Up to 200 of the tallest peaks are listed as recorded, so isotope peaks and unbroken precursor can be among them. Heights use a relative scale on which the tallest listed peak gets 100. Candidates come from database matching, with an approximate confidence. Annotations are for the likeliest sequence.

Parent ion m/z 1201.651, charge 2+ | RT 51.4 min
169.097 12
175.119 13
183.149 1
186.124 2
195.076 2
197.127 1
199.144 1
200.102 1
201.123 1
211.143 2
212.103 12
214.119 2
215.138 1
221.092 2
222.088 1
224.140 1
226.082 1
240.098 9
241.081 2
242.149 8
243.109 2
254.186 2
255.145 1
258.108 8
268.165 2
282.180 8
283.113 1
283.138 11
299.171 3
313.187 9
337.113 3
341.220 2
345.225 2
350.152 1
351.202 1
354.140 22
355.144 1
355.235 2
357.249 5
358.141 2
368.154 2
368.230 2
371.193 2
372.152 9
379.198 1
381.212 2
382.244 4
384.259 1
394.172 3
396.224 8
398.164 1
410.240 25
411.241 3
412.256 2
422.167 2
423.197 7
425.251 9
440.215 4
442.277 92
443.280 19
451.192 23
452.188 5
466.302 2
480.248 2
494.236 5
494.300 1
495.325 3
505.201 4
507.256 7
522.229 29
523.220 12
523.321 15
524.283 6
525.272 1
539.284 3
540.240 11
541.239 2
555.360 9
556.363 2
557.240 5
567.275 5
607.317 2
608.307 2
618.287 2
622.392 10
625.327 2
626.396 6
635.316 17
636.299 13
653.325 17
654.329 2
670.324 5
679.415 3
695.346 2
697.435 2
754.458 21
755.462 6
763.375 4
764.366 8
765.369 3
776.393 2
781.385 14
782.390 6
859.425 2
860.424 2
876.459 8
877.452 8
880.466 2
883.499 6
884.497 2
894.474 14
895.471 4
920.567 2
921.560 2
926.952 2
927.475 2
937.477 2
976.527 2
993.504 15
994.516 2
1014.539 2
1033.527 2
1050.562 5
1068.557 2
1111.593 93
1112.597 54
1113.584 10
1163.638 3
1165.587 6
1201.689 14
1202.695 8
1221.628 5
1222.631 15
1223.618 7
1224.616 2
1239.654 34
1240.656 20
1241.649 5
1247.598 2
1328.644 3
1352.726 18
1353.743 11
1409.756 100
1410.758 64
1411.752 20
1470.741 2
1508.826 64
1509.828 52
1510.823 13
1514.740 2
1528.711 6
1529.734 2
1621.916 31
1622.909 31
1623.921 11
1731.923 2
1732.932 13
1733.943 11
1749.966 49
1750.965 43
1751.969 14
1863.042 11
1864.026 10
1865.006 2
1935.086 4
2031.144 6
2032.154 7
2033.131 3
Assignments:
| m/z | ion |
|---|---|
| 169.097 | int. PA |
| 175.119 | y1+ |
| 183.149 | int. IP-CO |
| 200.102 | int. GAA |
| 211.143 | int. IP |
| 212.103 | int. NP |
| 240.098 | b2-H2O+ |
| 241.081 | b2-NH3+ |
| 242.149 | int. IQ |
| 243.109 | int. QN |
| 258.108 | b2+ |
| 268.165 | int. IPG |
| 282.180 | int. PAI |
| 283.138 | int. NPA |
| 299.171 | int. GLQ |
| 313.187 | int. AIQ |
| 341.220 | int. QIV |
| 345.225 | y3+ |
| 354.140 | b3-H2O+ |
| 355.144 | b3-H2O+ iso1 |
| 355.235 | int. IQI |
| 358.141 | int. PME |
| 372.152 | b3+ |
| 396.224 | int. NPAI |
| 410.240 | int. PAIQ |
| 411.241 | int. PAIQ iso1 |
| 425.251 | y4-NH3+ |
| 442.277 | y4+ |
| 443.280 | y4+ iso1 |
| 451.192 | b4-H2O+ |
| 522.229 | b5-H2O+ |
| 523.321 | int. PAIQI |
| 540.240 | b5+ |
| 541.239 | b5+ iso1 |
| 555.360 | y5+ |
| 556.363 | y5+ iso1 |
| 557.240 | int. PMEGAA |
| 622.392 | int. PAIQIV |
| 625.327 | a6+ |
| 626.396 | y6+ |
| 635.316 | b6-H2O+ |
| 636.299 | b6-NH3+ |
| 653.325 | b6+ |
| 654.329 | b6+ iso1 |
| 697.435 | y7+ |
| 754.458 | y8+ |
| 755.462 | y8+ iso1 |
| 763.375 | b7-H2O+ |
| 781.385 | b7+ |
| 782.390 | b7+ iso1 |
| 876.459 | b8-H2O+ |
| 883.499 | y9+ |
| 884.497 | y9+ iso1 |
| 894.474 | b8+ |
| 895.471 | b8+ iso1 |
| 1014.539 | y10+ |
| 1033.527 | b10-NH3+ |
| 1050.562 | b10+ |
| 1111.593 | y11+ |
| 1112.597 | y11+ iso1 |
| 1163.638 | b11+ |
| 1222.631 | y12-NH3+ |
| 1239.654 | y12+ |
| 1240.656 | y12+ iso1 |
| 1241.649 | y12+ iso2 |
| 1352.726 | y13+ |
| 1409.756 | y14+ |
| 1410.758 | y14+ iso1 |
| 1411.752 | y14+ iso2 |
| 1508.826 | y15+ |
| 1509.828 | y15+ iso1 |
| 1510.823 | y15+ iso2 |
| 1621.916 | y16+ |
| 1622.909 | y16+ iso1 |
| 1623.921 | y16+ iso2 |
| 1732.932 | y17-NH3+ |
| 1733.943 | y17-NH3+ iso1 |
| 1749.966 | y17+ |
| 1750.965 | y17+ iso1 |
| 1751.969 | y17+ iso2 |
| 1863.042 | y18+ |
| 2031.144 | y20+ |
| 2032.154 | y20+ iso1 |
Top hit: EQNPAIQIVGLQPMEGAAIPGIR
Reliability: very high, 99%
Modifications: none; Molecular formula: C105H176N30O32S; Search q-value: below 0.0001; Observed mass: 2401.287 Da; Stretches of unproven order: E1-Q2, P4-A5, G21-I22

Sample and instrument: The proteins were cleaved with trypsin. The experiment used Q Exactive as its mass spectrometer.